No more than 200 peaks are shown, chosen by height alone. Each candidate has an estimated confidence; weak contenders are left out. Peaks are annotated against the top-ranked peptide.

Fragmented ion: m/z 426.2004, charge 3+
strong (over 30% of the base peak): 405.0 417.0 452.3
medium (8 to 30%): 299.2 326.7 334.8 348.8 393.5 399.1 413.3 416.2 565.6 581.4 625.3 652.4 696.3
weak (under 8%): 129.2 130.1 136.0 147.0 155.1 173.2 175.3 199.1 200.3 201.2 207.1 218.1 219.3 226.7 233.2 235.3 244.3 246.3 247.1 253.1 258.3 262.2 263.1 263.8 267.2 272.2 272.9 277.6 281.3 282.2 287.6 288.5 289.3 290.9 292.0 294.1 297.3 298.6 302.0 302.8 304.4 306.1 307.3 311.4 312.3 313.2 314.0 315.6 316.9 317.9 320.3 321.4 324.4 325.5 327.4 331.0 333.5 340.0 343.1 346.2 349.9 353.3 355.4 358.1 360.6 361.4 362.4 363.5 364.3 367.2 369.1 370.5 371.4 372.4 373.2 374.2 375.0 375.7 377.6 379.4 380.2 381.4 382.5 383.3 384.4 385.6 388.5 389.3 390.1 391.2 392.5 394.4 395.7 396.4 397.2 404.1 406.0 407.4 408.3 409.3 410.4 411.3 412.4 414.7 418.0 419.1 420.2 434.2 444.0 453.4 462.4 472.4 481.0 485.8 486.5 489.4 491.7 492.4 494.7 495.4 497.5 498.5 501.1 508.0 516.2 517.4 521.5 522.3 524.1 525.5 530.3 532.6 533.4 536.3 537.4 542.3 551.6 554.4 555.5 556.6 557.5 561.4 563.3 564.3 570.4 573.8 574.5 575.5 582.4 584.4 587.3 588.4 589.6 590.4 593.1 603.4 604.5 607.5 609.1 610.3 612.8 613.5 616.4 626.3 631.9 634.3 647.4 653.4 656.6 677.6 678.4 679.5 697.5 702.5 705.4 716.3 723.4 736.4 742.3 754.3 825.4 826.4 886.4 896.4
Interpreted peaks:
136.0  immonium Y
201.2  y2-NH3
218.1  y2
226.7  y4 2+
289.3  y3
313.2  b5 2+
326.7  y6 2+
348.8  b6 2+
362.4  y7 2+
413.3  b7 2+
452.3  y4
453.4  y4 iso1
494.7  b8 2+
508.0  y9 2+
530.3  b9 2+
554.4  b4
555.5  b4 iso1
563.3  y5-H2O
564.3  y5-H2O iso1
565.6  y10 2+ or b10 2+
581.4  y5
582.4  y5 iso1
625.3  b5
626.3  b5 iso1
652.4  y6
653.4  y6 iso1
696.3  b6
697.5  b6 iso1
825.4  b7
826.4  b7 iso1
Top candidate: M(+15.99)DKYAAEYAAK
Chance of being right: 99%
Formula: C56H85N13O19S
Theoretical neutral mass: 1275.5805 Da
Error: -0.9 ppm
Share of listed intensity explained: 37%
Bonds covered: 7 of 10
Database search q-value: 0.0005
Source protein: Small ribosomal subunit protein bS6 (rpsF, Q8A5S5)
Protein positions: 93-103
Order taken from the database: M1-D2, K3-Y4, A10-K11

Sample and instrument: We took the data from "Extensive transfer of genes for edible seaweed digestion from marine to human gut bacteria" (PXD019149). Origin (species): Bacteroides thetaiotaomicron. Recorded for this sample: strain: 3731. The protease used was trypsin. The fragmentation method was CID, and the measurements were made on LTQ Orbitrap Classic. Expect fragment mass errors of up to 0.5 m/z.